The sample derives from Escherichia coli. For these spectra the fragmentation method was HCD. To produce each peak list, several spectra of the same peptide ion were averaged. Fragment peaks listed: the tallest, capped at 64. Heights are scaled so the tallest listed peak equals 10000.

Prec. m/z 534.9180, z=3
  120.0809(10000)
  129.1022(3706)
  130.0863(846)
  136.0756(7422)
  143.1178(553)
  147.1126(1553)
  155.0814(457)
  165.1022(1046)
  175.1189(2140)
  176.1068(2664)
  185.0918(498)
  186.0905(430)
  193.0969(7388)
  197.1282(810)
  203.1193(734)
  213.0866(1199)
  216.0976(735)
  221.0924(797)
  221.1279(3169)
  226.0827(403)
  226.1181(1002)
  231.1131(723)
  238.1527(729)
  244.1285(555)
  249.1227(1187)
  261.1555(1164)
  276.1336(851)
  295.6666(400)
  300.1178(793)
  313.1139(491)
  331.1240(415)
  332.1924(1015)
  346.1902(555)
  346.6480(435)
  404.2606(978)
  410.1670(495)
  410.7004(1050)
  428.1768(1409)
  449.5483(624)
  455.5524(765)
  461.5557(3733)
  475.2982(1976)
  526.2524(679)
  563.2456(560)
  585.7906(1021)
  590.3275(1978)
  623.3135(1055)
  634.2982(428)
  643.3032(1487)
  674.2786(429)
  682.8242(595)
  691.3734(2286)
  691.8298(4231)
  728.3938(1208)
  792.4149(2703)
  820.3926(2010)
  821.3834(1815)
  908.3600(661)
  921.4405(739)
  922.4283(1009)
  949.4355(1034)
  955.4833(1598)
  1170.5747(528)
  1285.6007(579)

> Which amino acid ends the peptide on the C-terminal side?
Arginine (R).

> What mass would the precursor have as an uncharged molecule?
Using (m/z − 1.00728) × 3, the mass is 1601.732 Da.

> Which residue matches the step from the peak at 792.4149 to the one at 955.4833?
They sit 163.0684 apart, and that matches tyrosine (Y) (residue mass 163.0633).

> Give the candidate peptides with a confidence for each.
* GYPN(deam)SQYTTDATKR - 0.99

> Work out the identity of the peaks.
136.0756 -> imm Y, 175.1189 -> y1, 185.0918 -> PN(deam)-CO internal, 193.0969 -> a2, 213.0866 -> PN(deam) internal, 216.0976 -> SQ internal, 221.0924 -> b2, 238.1527 -> y4²⁺, 295.6666 -> y5²⁺, 300.1178 -> PN(deam)S internal, 313.1139 -> N(deam)SQ-H2O internal, 331.1240 -> N(deam)SQ internal, 346.1902 -> y6²⁺, 404.2606 -> y3, 428.1768 -> PN(deam)SQ internal, 461.5557 -> y12³⁺, 475.2982 -> y4, 585.7906 -> y10²⁺, 590.3275 -> y5, 634.2982 -> y11-H2O²⁺, 643.3032 -> y11²⁺, 682.8242 -> y12-H2O²⁺, 691.3734 -> y6, 691.8298 -> y12²⁺, 792.4149 -> y7, 955.4833 -> y8, 1170.5747 -> y10, 1285.6007 -> y11